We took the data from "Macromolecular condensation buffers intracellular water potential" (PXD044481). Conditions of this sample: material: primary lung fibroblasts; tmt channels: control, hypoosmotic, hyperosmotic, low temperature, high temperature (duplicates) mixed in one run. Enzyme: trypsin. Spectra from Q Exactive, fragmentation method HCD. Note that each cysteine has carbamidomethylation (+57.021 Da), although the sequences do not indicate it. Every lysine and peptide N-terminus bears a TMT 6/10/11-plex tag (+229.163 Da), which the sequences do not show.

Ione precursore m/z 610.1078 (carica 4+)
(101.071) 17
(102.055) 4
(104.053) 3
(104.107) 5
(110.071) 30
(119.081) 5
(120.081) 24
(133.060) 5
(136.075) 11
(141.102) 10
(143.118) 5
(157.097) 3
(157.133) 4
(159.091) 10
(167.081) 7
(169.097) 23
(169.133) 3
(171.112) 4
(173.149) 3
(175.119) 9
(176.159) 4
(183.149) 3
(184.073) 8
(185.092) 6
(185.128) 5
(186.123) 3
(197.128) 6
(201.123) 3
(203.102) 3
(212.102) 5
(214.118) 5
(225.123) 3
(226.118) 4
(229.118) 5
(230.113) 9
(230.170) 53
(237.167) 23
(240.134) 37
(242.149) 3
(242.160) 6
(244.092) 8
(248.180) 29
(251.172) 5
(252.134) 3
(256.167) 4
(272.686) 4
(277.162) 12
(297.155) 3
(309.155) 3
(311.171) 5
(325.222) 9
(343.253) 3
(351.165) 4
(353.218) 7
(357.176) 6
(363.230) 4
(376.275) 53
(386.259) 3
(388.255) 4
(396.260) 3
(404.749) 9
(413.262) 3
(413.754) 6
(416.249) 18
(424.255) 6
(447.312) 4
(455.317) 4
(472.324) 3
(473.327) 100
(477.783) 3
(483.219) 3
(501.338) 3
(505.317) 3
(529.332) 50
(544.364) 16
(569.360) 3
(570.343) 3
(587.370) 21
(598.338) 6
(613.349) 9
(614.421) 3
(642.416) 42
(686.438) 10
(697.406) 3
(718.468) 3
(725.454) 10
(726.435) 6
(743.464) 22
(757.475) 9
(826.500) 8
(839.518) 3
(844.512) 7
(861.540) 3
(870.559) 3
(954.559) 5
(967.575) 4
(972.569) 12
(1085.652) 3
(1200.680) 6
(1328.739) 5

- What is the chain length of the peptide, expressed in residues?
  Residue count: 18.

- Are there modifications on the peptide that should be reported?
  The answer is no.

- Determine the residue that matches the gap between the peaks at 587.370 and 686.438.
  The gap is 99.068, which matches valine (V), residue mass 99.068.

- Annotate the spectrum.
  376.275 = y1 | 473.327 = y2 | 237.167 = y2²⁺ | 587.370 = y3 | 686.438 = y4 | 757.475 = y5 | 870.559 = y6 | 416.249 = b1 | 529.332 = b2 | 642.416 = b3 | 743.464 = b4 | 844.512 = b5 | 972.569 = b6 | 1085.652 = b7 | 1200.680 = b8 | 1328.739 = b9 | 455.317 = y2-H2O | 569.360 = y3-H2O | 570.343 = y3-NH3 | 725.454 = b4-H2O | 826.500 = b5-H2O | 954.559 = b6-H2O | 388.255 = a1 | 501.338 = a2 | 614.421 = a3 | 141.102 = PA-CO internal | 143.118 = AV-CO internal | 157.133 = AI-CO internal | 169.097 = PA internal | 171.112 = AV internal | 185.092 = TT-H2O internal | 185.128 = AI internal | 186.123 = VN-CO internal | 201.123 = LD-CO internal | 203.102 = TT internal | 212.102 = NP internal | 214.118 = VN internal | 226.118 = QP internal | 229.118 = LD internal | 230.113 = TQ internal | 240.134 = PAA internal | 242.149 = QL internal | 244.092 = DQ internal | 256.167 = AAI internal | 297.155 = QPA internal | 311.171 = VNP internal | 353.218 = PAAI internal | 357.176 = QLD internal | 424.255 = PAAIA internal | 101.071 = imm. Q | 159.091 = imm. W | 230.170 = whole tag

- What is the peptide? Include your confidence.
  WLITTQLDQPAAIAVNPK
Est. probability: 99%
Also possible: none close

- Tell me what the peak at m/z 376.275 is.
  That peak, m/z 376.275, is y1: the last residue (K), charge 1+.